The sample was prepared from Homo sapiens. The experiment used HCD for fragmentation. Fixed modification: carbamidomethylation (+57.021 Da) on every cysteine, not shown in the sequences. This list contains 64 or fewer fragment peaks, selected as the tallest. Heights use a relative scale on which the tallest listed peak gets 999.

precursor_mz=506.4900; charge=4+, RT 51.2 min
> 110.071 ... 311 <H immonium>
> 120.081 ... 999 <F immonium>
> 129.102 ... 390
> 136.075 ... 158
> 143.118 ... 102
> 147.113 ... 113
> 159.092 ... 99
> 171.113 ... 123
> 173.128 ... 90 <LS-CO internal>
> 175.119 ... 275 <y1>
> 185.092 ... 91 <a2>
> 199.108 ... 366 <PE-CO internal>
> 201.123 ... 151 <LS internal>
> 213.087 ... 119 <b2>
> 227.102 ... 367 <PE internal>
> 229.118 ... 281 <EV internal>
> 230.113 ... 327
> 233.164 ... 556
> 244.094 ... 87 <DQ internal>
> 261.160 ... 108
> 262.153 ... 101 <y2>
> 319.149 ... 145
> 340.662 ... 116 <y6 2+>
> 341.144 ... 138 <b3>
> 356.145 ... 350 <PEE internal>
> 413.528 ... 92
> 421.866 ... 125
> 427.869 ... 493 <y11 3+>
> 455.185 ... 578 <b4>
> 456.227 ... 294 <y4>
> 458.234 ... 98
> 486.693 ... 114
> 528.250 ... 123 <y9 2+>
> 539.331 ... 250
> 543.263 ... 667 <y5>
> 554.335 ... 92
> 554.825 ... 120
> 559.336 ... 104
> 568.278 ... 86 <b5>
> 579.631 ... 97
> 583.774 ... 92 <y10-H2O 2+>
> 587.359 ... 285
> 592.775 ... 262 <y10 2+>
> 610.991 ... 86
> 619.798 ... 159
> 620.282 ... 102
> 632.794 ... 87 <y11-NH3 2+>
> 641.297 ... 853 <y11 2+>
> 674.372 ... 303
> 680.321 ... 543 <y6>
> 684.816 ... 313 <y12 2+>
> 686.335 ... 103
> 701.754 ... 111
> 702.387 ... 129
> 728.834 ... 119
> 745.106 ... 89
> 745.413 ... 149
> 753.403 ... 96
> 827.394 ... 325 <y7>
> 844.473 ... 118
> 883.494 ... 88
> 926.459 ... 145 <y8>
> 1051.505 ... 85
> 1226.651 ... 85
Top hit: PDQNLSSPEEVFHSGHSR
Est. probability: 0.90
Modifications: none; Precursor error: +5.8 ppm; Share of listed intensity explained: 62%; From protein: Early estrogen-induced gene 1 protein (EEIG1, Q5T9C2); Location: 211-228; Measured neutral mass: 2021.931 Da; Order not shown by the fragments: P1-D2, G15-H16